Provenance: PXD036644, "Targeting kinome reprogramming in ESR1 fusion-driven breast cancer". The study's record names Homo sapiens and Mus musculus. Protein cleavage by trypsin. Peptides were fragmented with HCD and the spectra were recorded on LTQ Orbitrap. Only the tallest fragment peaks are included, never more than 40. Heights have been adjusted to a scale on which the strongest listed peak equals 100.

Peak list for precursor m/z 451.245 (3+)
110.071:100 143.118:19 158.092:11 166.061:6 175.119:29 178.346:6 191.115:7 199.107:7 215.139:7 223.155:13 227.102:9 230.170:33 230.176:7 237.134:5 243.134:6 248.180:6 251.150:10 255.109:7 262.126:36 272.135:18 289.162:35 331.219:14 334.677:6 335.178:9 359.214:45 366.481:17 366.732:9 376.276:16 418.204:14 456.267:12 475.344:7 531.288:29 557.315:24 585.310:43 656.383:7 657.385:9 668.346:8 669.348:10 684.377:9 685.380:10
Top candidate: [TMT6plex]-EPEVHLENR
ID confidence: 0.99
Runners-up: none close
Chemical formula: C55[13C]4H95N16[15N]O19
Theoretical neutral mass: 1350.7095 Da
Explained intensity: 73%
Bond coverage: 8 of 8
From protein: Angiopoietin-related protein 2 (Angptl2, Q9R045)
Assignments: 110.071 (H immonium); 158.092 (y1-NH3); 175.119 (y1); 199.107 (internal PE-CO); 215.139 (internal LE-CO); 223.155 (internal HL-CO); 227.102 (internal PE); 230.170 (cleaved tag); 237.134 (internal VH); 243.134 (internal LE); 251.150 (internal HL); 272.135 (y2-NH3); 289.162 (y2); 331.219 (a1); 334.677 (y5++); 359.214 (b1); 418.204 (y3); 456.267 (b2); 531.288 (y4); 557.315 (a3); 585.310 (b3); 656.383 (a4); 668.346 (y5); 684.377 (b4)